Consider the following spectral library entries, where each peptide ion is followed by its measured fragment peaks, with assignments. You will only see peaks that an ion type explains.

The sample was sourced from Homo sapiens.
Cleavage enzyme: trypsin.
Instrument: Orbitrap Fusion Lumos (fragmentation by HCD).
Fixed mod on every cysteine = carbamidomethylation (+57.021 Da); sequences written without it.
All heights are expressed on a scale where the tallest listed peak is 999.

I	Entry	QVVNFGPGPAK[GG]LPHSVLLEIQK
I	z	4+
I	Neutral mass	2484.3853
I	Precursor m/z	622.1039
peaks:
200.138|445 a2
212.102|193 internal-GPG
214.119|366 internal-VN
258.144|215 y2-NH3
275.172|326 y2
323.170|199 internal-PGPA
388.258|261 y3
423.236|587 b4-H2O
441.247|236 b4
500.270|281 y4-NH3
524.321|244 internal-PAK[GG]L
563.003|414 y14(3+)
573.335|187 y10-H2O(2+)
582.343|336 y10(2+)
614.361|999 y16(3+)
627.325|800 b6-H2O
628.316|266 b6-NH3
633.370|378 y17(3+)
645.347|413 b6
743.469|382 y6
759.945|355 y12(2+)
795.473|241 y13(2+)
844.003|988 y14(2+)
872.512|855 y15(2+)
921.034|977 y16(2+)
929.566|376 y8
949.548|390 y17(2+)
1163.678|689 y10
$$$$
Conf.: confident, 99%

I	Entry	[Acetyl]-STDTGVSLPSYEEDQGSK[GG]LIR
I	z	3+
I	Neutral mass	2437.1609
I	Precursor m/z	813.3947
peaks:
175.119|147 y1
185.092|51 internal-PS
217.081|79 internal-TD
328.113|89 b3-H2O
346.124|75 b3
401.290|91 y3
429.163|93 b4-H2O
447.174|94 b4
477.202|83 internal-PSYE
486.185|391 b5-H2O
504.194|87 b5
603.262|100 b6
721.270|100 internal-PSYEED
787.479|232 y6
809.892|92 y13-NH3(2+)
818.404|848 y13(2+)
818.905|999 y13(2+) isotope
874.947|203 y14(2+)
915.546|111 y7
1030.566|155 y8
1159.607|240 y9
1288.641|128 y10
1538.756|71 y12
1635.792|251 y13
$$$$
Conf.: confident, 99%